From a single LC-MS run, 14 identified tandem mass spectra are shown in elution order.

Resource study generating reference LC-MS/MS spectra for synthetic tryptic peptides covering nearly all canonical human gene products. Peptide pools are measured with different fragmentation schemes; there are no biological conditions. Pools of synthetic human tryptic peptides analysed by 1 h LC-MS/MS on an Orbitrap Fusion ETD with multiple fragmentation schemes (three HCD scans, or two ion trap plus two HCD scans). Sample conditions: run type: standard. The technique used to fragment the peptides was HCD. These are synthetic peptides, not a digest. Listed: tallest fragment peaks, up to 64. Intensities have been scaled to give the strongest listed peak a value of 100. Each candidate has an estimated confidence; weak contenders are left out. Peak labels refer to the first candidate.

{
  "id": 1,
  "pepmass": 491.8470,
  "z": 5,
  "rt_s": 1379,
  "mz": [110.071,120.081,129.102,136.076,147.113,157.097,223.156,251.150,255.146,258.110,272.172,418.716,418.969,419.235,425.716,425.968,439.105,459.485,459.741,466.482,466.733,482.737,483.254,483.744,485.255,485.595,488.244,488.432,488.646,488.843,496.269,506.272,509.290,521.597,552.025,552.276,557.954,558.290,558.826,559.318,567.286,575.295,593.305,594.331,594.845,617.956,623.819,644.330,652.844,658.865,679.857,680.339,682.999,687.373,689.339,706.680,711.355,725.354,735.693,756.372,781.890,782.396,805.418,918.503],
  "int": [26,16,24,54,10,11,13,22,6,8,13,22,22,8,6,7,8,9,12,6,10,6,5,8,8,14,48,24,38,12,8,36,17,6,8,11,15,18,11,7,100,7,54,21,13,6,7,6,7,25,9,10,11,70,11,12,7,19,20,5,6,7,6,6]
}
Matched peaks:
b15+++: 567.286
imm. Y: 136.076
y5: 593.305
p-H2O^5: 488.244
y4: 506.272
imm. H: 110.071
b2: 251.150
y19+++: 735.693
imm. F: 120.081
a2: 223.156
y2: 272.172
y18+++: 706.680
y17+++: 682.999
y3: 419.235
b9++: 496.269
y5-H2O: 575.295
b14++ 13C: 782.396
b14++: 781.890
b14+++: 521.597
y2-NH3: 255.146
y6: 756.372
ID: HLSASERPLSPARC[+57.0215]HYSSFPR (very high, 99%)
Modifications: carbamidomethylation on C14
Backbone bonds with an ion: 10 of 20
Residues the ladder does not order: H1-L2, S5-L9, S10-C14, P20-R21

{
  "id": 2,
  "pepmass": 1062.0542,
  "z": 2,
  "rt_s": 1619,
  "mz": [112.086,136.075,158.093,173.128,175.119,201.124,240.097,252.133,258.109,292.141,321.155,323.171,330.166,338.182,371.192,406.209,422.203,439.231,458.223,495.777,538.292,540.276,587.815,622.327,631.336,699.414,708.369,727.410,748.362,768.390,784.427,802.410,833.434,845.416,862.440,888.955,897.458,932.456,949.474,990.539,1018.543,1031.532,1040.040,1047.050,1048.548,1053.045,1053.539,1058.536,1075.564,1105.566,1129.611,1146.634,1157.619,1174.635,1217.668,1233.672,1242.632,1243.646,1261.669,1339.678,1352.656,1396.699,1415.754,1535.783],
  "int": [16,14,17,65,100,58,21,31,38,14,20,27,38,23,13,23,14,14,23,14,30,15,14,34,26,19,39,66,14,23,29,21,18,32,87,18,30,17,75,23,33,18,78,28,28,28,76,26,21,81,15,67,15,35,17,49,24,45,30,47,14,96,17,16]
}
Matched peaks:
y1: 175.119
y14: 1396.699
y8: 862.440
y11: 1105.566
p-NH3++: 1053.539
y9: 949.474
a11: 1146.634
b6: 727.410
a2: 173.128
b2: 201.124
a12: 1233.672
y13: 1339.678
b12-H2O: 1243.646
y6: 708.369
int(EQ): 258.109
b3: 330.166
b11: 1174.635
b12-H2O++: 622.327
b9: 1018.543
y8-NH3: 845.416
int(PGP): 252.133
b10++: 538.292
b12: 1261.669
b7: 784.427
p-H2O++: 1053.045
y10: 1048.548
int(PGPA): 323.171
b10-NH3: 1058.536
b12++: 631.336
y12: 1242.632
y15-NH3++: 768.390
y2: 338.182
b4: 458.223
int(EQ-H2O): 240.097
b10: 1075.564
y2-NH3: 321.155
a6: 699.414
y16++: 833.434
y17-NH3++: 888.955
y9-NH3: 932.456
y1-NH3: 158.093
b14: 1415.754
imm. R-NH3: 112.086
y15-NH3: 1535.783
y4: 540.276
b11-NH3: 1157.619
imm. Y: 136.075
y3-NH3: 422.203
int(GPH): 292.141
y7-NH3: 748.362
b11++: 587.815
y3: 439.231
int(LEQ): 371.192
ID: SLEQLRGPHGVSPGPATTYR (very high, 99%)
Modifications: none
Backbone bonds with an ion: 15 of 19
Residues the ladder does not order: S1-L2, L5-R6, P13-G14, P15-A16

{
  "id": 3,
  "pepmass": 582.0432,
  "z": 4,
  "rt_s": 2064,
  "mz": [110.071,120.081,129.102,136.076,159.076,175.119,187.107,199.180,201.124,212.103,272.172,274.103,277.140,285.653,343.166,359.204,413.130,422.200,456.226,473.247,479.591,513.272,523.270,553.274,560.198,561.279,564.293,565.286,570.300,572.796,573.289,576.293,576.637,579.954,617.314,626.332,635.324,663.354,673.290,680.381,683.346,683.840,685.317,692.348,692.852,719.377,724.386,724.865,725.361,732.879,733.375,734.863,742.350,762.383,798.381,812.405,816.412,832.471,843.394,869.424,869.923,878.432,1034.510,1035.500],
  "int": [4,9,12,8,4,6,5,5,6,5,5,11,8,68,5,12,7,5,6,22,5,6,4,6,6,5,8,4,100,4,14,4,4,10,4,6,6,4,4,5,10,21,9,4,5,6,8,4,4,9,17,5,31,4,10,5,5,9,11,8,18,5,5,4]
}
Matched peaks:
y5: 570.300
y5++: 285.653
y7: 742.350
y4: 473.247
b12-NH3++: 683.840
b16-NH3++: 869.923
b13-NH3++: 733.375
y3: 359.204
int(TGD): 274.103
y8: 843.394
b12-H2O++: 683.346
imm. F: 120.081
b13-H2O++: 732.879
y5-NH3++: 277.140
b16-H2O++: 869.424
b4-NH3: 413.130
y5-NH3: 553.274
b5-NH3: 560.198
int(SI): 201.124
y1: 175.119
int(PN): 212.103
y2: 272.172
b15-NH3++: 812.405
b16++: 878.432
b12++ 13C: 692.852
y6++: 343.166
y8++: 422.200
b12++: 692.348
imm. H: 110.071
b6-NH3: 673.290
int(TG): 159.076
ID: QGEDFLLHKSIDVTGDPNSPR (high, 90%)
Modifications: none
Backbone bonds with an ion: 9 of 20
Residues the ladder does not order: Q1-D12

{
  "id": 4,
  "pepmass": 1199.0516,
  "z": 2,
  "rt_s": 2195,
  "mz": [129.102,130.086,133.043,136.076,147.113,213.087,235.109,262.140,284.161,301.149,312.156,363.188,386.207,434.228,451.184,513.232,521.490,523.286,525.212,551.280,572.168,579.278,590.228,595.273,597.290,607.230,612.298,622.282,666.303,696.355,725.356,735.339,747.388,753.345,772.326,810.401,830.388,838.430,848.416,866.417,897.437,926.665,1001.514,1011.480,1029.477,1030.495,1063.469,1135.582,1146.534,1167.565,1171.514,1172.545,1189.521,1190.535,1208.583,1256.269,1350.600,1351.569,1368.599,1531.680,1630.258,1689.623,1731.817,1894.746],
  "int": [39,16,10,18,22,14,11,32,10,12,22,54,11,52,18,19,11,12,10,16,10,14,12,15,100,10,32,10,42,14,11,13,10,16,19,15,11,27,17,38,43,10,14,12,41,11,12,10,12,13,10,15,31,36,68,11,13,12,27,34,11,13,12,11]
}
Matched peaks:
y5: 597.290
y11: 1208.583
y3: 363.188
y4: 434.228
y8: 897.437
b6: 666.303
b9: 1029.477
y1-H2O: 129.102
b8: 866.417
p-NH3++: 1190.535
y13: 1531.680
int(PDVSNV): 612.298
y2: 262.140
b10: 1189.521
y12: 1368.599
a8: 838.430
y1: 147.113
int(PDV): 312.156
int(PDVSN): 513.232
imm. Y: 136.076
int(STFD): 451.184
b8-H2O: 848.416
b7: 753.345
b5: 551.280
y1-NH3: 130.086
y7: 810.401
b10++: 595.273
y6: 696.355
int(PD): 213.087
y5-H2O: 579.278
b7-H2O: 735.339
y12-H2O: 1350.600
y15: 1731.817
b9-H2O: 1011.480
int(VSN): 301.149
a5: 523.286
y12-NH3: 1351.569
b4-H2O: 386.207
int(YA): 235.109
imm. C(cam): 133.043
b10-H2O: 1171.514
ID: KSSTFDSIYC[+57.0215]PDVSNVYATDK (very high, 99%)
Modifications: carbamidomethylation on C10
Backbone bonds with an ion: 14 of 20
Residues the ladder does not order: K1-F5, P11-V13

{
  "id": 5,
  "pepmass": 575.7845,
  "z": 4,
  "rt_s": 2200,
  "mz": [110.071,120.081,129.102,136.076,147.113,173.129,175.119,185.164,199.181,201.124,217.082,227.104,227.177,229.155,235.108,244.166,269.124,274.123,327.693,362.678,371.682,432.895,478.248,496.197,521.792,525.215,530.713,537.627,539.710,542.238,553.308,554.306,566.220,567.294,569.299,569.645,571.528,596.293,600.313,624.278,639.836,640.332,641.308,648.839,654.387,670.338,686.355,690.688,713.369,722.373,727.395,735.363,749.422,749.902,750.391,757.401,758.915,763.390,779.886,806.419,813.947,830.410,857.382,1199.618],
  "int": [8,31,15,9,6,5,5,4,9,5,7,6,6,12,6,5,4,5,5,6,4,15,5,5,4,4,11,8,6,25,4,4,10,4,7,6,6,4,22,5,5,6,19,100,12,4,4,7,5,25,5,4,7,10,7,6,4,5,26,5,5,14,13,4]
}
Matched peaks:
y12++: 648.839
imm. F: 120.081
y14++: 779.886
b5: 542.238
y13++: 722.373
y11++: 600.313
b6: 641.308
y12+++: 432.895
y1-H2O: 129.102
y15++: 830.410
b8: 857.382
imm. H: 110.071
int(TD): 217.082
y12-NH3++: 640.332
y1: 147.113
p-NH3++++: 571.528
y12-H2O++: 639.836
y2-NH3: 201.124
y9++: 478.248
b6-NH3: 624.278
b2: 274.123
y13-H2O++: 713.369
y11: 1199.618
int(GPN): 269.124
b5-NH3: 525.215
ID: LC[+57.0215]GPNVTDFPPFHANGTEKAK (high, 90%)
Modifications: carbamidomethylation on C2
Backbone bonds with an ion: 9 of 20
Residues the ladder does not order: L1-C2, G3-N5, P11-F12, H13-A20

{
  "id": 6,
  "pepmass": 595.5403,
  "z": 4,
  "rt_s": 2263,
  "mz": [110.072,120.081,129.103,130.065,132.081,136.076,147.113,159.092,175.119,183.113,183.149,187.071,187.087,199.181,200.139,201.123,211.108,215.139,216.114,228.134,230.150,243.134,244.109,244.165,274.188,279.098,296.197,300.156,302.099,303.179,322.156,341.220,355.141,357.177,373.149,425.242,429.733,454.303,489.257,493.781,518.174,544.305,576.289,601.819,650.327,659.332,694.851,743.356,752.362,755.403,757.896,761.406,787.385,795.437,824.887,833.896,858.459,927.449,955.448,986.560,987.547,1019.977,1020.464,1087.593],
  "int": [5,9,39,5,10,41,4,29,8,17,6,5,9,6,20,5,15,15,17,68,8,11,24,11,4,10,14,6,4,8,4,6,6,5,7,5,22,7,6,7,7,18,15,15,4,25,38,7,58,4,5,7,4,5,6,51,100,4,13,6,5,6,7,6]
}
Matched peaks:
y8: 858.459
b2: 228.134
y14++: 752.362
y15++: 833.896
imm. Y: 136.076
y13++: 694.851
imm. W: 159.092
y12++: 659.332
int(GW): 244.109
y8++: 429.733
a2: 200.139
y10++: 544.305
int(GW-CO): 216.114
b2-NH3: 211.108
y5: 576.289
int(IE-CO): 215.139
y11++: 601.819
y17++: 955.448
int(IE): 243.134
int(YD): 279.098
y1: 175.119
int(TK): 230.150
y3: 303.179
y9++: 493.781
y7: 761.406
y14-H2O++: 743.356
int(EGW): 373.149
y4: 489.257
int(EGW-H2O): 355.141
y15-H2O++: 824.887
b3: 341.220
y10: 1087.593
int(IEG): 300.156
y18++: 1019.977
y9: 986.560
int(EG): 187.071
int(NIE): 357.177
y12-H2O++: 650.327
int(DAD): 302.099
ID: LNIEGWYDADDTKPGKSWAGR (very high, 99%)
Modifications: none
Backbone bonds with an ion: 16 of 20
Residues the ladder does not order: L1-N2, G5-W6, G15-K16, A19-G20

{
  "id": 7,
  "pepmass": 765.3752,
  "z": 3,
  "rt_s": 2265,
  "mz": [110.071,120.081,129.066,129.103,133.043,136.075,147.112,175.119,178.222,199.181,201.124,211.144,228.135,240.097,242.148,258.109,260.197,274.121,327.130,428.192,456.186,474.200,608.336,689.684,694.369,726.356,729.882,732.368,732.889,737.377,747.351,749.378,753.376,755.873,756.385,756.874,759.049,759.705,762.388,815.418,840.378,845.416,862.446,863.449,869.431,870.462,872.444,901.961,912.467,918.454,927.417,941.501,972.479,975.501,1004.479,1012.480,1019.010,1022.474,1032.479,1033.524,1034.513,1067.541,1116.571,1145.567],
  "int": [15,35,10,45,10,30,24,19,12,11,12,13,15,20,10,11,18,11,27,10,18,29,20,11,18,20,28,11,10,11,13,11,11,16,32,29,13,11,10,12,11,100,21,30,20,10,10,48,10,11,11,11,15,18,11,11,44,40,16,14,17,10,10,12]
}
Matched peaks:
y16++: 845.416
y17++: 901.961
y1-H2O: 129.103
y19++: 1019.010
imm. F: 120.081
y15-H2O++: 756.385
y15-NH3++: 756.874
b4-H2O: 474.200
y14++: 729.882
b3-H2O: 327.130
y1: 147.112
y11++: 608.336
b2-H2O: 240.097
y2: 260.197
y13++: 694.369
y18++: 975.501
int(VQ): 228.135
int(LC[+57.0215]): 274.121
p-NH3+++: 759.705
b2: 258.109
imm. C(cam): 133.043
int(AG): 129.066
ID: EQSFLC[+57.0215]AAGDAGEESRVQVLK (high, 90%)
Modifications: carbamidomethylation on C6
Backbone bonds with an ion: 9 of 20
Residues the ladder does not order: E1-Q2, C6-A7, G9-D10, A11-V19

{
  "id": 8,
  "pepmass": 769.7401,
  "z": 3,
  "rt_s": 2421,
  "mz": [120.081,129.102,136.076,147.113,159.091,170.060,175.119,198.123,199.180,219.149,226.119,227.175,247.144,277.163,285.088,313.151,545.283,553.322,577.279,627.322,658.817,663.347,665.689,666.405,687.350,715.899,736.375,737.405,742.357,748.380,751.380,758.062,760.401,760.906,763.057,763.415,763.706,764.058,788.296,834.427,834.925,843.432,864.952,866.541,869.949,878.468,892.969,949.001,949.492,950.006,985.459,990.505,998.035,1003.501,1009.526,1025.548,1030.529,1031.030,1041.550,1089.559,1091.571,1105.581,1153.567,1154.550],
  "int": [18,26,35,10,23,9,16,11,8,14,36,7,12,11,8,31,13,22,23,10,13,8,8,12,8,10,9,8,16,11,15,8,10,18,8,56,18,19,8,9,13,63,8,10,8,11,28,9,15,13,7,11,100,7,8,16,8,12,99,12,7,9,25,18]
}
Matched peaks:
y18++: 998.035
y19++: 1041.550
y15++: 843.432
y14++: 763.415
b2: 226.119
b3: 313.151
y16++: 892.969
p-NH3+++: 764.058
imm. F: 120.081
y1: 175.119
y15-NH3++: 834.925
a2: 198.123
y15-H2O++: 834.427
y20++: 1105.581
y18+++: 665.689
ID: PQSPLVC[+57.0215]PFSNPNGRISPLAR (high, 90%)
Modifications: carbamidomethylation on C7
Backbone bonds with an ion: 7 of 20
Residues the ladder does not order: P4-L5, P8-A20

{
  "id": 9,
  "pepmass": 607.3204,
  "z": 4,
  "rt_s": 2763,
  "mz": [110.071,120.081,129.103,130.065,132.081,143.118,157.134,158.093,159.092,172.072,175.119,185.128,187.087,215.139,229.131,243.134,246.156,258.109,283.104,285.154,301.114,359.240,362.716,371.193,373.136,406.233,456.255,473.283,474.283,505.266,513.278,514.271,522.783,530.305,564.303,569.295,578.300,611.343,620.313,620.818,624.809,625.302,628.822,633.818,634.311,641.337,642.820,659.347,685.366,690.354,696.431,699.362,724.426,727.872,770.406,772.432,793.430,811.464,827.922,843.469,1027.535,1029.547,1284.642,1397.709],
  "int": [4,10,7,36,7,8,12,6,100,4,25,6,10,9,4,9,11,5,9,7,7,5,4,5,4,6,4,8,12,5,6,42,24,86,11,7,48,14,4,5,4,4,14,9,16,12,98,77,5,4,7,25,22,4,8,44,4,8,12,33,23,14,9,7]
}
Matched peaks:
imm. W: 159.092
b11++: 642.820
y5: 530.305
y6: 659.347
b10++: 578.300
y7: 772.432
b9++: 514.271
y8: 843.469
b12++: 699.362
y1: 175.119
b9: 1027.535
b6: 724.426
b11-NH3++: 634.311
b5: 611.343
y9: 1029.547
int(AL-CO): 157.134
b14++: 827.922
y6-H2O: 641.337
b4: 474.283
y2: 246.156
imm. F: 120.081
int(EL): 243.134
b11: 1284.642
int(EL-CO): 215.139
int(EGN-H2O): 283.104
b11-H2O++: 633.818
a2: 143.118
b7: 811.464
y4: 473.283
b10-H2O++: 569.295
int(EGN): 301.114
int(GNL): 285.154
b12: 1397.709
a6: 696.431
b7++: 406.233
y1-NH3: 158.093
y5-NH3: 513.278
int(AL): 185.128
int(QE): 258.109
b9-H2O++: 505.266
int(QEL): 371.193
y3: 359.240
int(GN): 172.072
y2-NH3: 229.131
y4-NH3: 456.255
b6++: 362.716
b12-H2O++: 690.354
int(DQE): 373.136
imm. H: 110.071
ID: GLFRHLSTDQELWALEGNLAR (very high, 99%)
Modifications: none
Backbone bonds with an ion: 16 of 20
Residues the ladder does not order: G1-R4, T8-D9

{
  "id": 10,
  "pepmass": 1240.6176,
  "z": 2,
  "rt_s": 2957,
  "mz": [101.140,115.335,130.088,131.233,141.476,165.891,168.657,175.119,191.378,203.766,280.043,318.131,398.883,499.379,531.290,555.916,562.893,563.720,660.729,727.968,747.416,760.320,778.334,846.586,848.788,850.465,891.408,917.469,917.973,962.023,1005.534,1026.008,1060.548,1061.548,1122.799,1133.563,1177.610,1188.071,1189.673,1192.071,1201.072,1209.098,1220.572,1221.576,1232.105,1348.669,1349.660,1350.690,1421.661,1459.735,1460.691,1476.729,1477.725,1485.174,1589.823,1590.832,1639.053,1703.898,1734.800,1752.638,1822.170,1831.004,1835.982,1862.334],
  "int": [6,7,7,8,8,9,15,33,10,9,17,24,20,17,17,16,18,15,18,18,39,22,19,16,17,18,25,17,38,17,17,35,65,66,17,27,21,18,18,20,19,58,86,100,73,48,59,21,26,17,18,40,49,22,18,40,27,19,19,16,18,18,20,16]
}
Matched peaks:
y10 13C: 1221.576
y10: 1220.572
p-NH3++: 1232.105
y9 13C: 1061.548
y9: 1060.548
y12 13C: 1477.725
y11: 1348.669
y12: 1476.729
y6: 747.416
y15++ 13C: 917.973
y1: 175.119
b8: 891.408
b3: 318.131
b7-H2O: 760.320
b7: 778.334
y13: 1589.823
y20-H2O++: 1188.071
y15++: 917.469
ID: SETITDMLLQKC[+57.0215]PTDLSC[+57.0215]VIR (very high, 99%)
Modifications: carbamidomethylation on C12 and carbamidomethylation on C18
Backbone bonds with an ion: 10 of 20
Residues the ladder does not order: S1-T3, I4-D6, P13-D15, L16-I20

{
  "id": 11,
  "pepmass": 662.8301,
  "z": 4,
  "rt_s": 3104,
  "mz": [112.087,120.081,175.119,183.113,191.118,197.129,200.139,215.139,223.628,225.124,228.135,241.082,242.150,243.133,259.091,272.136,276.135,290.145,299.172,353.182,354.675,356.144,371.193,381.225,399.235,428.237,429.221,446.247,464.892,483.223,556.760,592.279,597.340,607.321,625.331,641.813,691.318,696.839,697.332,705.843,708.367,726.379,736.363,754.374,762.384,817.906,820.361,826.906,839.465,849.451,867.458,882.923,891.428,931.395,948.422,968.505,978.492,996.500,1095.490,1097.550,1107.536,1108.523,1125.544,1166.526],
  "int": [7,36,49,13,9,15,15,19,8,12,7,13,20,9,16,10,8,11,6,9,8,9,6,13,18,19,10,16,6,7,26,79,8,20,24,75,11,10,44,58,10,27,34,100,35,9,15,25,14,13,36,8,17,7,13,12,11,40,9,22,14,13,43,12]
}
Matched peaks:
b6: 754.374
y9++: 592.279
y10++: 641.813
y11++: 705.843
y1: 175.119
y11-NH3++: 697.332
b9: 1125.544
b8: 996.500
imm. F: 120.081
b7: 867.458
y12++: 762.384
b6-H2O: 736.363
a6: 726.379
y8++: 556.760
y13++: 826.906
b5: 625.331
a9: 1097.550
int(LQ): 242.150
b5-H2O: 607.321
a2: 215.139
y3-H2O: 428.237
b3: 399.235
y14++: 891.428
y3: 446.247
int(EE): 259.091
int(QV-CO): 200.139
y6-NH3: 820.361
a7: 839.465
b9-H2O: 1107.536
b3-H2O: 381.225
int(EE-H2O): 241.082
y7-NH3: 948.422
b9-NH3: 1108.523
b7-H2O: 849.451
y9-NH3: 1166.526
b2-H2O: 225.124
a8: 968.505
y2: 290.145
b8-H2O: 978.492
y5-NH3: 691.318
y2-H2O: 272.136
y11-H2O++: 696.839
y3-NH3: 429.221
int(ELQ-H2O): 353.182
y13-H2O++: 817.906
int(PEE): 356.144
b3-H2O++: 191.118
y8-NH3: 1095.490
b2: 243.133
a5: 597.340
y3++: 223.628
y5++: 354.675
int(FQ): 276.135
imm. R-NH3: 112.087
int(QV): 228.135
y7++: 483.223
int(QVA): 299.172
int(ELQ): 371.193
ID: ELRPEEIEELQVAFQEFDRDR (very high, 99%)
Modifications: none
Backbone bonds with an ion: 16 of 20
Residues the ladder does not order: E1-L2, P4-E5, Q15-E16, F17-D18

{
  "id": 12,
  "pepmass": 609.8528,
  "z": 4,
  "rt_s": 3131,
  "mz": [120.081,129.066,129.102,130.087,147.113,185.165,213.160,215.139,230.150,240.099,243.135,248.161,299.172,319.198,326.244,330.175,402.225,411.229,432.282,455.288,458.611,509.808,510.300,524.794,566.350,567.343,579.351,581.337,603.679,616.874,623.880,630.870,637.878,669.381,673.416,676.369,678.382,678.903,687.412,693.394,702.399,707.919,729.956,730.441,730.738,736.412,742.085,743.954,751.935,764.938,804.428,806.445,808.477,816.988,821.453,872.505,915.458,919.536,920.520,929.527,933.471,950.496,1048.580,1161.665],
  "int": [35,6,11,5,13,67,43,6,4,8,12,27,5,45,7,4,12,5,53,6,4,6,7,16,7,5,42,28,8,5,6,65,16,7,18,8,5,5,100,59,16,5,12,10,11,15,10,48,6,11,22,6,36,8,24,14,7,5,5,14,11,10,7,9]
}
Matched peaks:
b12++: 687.412
a2: 185.165
b11++: 630.870
y6: 693.394
y4: 432.282
b13++: 743.954
y3: 319.198
b2: 213.160
y5: 579.351
b14++: 808.477
imm. F: 120.081
y2: 248.161
y7: 821.453
y7-NH3: 804.428
b16++: 929.527
b15++: 872.505
y1: 147.113
int(LE): 243.135
y7-H2O++: 402.225
y8-NH3: 933.471
y1-H2O: 129.102
y8: 950.496
y19+++: 742.085
y6-NH3: 676.369
b3: 326.244
b10++: 566.350
int(LE-CO): 215.139
b9++: 509.808
b4: 455.288
b12-NH3++: 678.903
b16-H2O++: 920.520
y1-NH3: 130.087
int(LQG): 299.172
y7++: 411.229
y2-H2O: 230.150
b12+++: 458.611
ID: LVLEKLQGHLELLEQNFLATK (very high, 99%)
Modifications: none
Backbone bonds with an ion: 15 of 20
Residues the ladder does not order: L1-V2, K5-H9

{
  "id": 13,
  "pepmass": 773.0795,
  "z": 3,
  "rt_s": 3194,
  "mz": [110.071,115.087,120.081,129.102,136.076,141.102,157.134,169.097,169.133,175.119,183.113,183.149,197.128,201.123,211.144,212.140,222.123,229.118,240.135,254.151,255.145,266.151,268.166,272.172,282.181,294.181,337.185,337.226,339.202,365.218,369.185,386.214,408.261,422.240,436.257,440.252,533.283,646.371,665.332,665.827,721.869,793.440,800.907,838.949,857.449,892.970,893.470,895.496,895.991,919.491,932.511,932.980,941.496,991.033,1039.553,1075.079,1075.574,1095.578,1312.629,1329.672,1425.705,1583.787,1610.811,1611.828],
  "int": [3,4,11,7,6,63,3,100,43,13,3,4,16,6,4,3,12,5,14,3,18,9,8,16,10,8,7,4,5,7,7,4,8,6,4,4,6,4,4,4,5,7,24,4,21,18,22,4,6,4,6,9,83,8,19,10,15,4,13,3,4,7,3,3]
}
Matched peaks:
b2: 169.097
y16++: 941.496
a2: 141.102
int(PV-CO): 169.133
y13++: 800.907
b17++ 13C: 893.470
y14++: 857.449
y18++: 1039.553
y2-NH3: 255.145
b17++: 892.970
int(PV): 197.128
y2: 272.172
y19++ 13C: 1075.574
b3: 240.135
y10-NH3: 1312.629
y1: 175.119
b3-H2O: 222.123
imm. F: 120.081
int(PAL): 282.181
y19++: 1075.079
y16-NH3++: 932.980
int(PAP): 266.151
y17++: 991.033
int(PVP): 294.181
a5: 408.261
int(APV): 268.166
y13-NH3: 1583.787
y6: 793.440
y3-NH3: 369.185
b4: 337.185
int(PAPV): 365.218
y4: 533.283
y7-NH3: 932.511
imm. Y: 136.076
y11++: 721.869
int(PALG): 339.202
y5: 646.371
y3: 386.214
y11-NH3: 1425.705
y10++ 13C: 665.827
b5: 436.257
y10++: 665.332
y8-NH3: 1095.578
int(PALGT): 440.252
a3: 212.140
ID: APAPVPALGTLGC[+57.0215]YRFLFNPR (very high, 99%)
Modifications: carbamidomethylation on C13
Backbone bonds with an ion: 14 of 20
Residues the ladder does not order: A1-P2, P6-A7, G9-T10, G12-R15

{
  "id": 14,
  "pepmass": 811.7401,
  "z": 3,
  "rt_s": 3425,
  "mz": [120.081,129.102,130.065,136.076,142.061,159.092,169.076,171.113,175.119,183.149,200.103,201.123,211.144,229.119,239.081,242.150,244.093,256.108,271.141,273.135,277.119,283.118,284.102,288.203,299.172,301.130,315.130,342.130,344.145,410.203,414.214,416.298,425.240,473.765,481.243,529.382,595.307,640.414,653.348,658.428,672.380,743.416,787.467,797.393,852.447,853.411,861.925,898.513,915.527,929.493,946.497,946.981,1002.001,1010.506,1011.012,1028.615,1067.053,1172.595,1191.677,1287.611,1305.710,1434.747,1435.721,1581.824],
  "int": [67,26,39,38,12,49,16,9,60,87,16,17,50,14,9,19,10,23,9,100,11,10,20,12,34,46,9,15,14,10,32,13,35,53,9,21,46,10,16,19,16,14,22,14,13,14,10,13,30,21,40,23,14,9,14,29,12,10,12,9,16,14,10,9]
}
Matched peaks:
a2: 273.135
imm. F: 120.081
y1: 175.119
y8++: 473.765
imm. W: 159.092
y10++: 595.307
b2: 301.130
int(LQG): 299.172
b3: 414.214
y8-NH3: 929.493
b2-NH3: 284.102
int(LQ): 242.150
int(QA): 200.103
y6-NH3: 672.380
y14++: 797.393
y7-NH3: 743.416
y18++ 13C: 1011.012
y19++: 1067.053
int(DQ): 244.093
b2-H2O: 283.118
y18++: 1010.506
y11-NH3: 1287.611
int(QAA): 271.141
int(GI): 171.113
ID: NWLQGIQAAFDQDWASGRITR (high, 90%)
Modifications: none
Backbone bonds with an ion: 6 of 20
Residues the ladder does not order: N1-W2, Q4-Q7, A8-D11, Q12-D13, W14-T20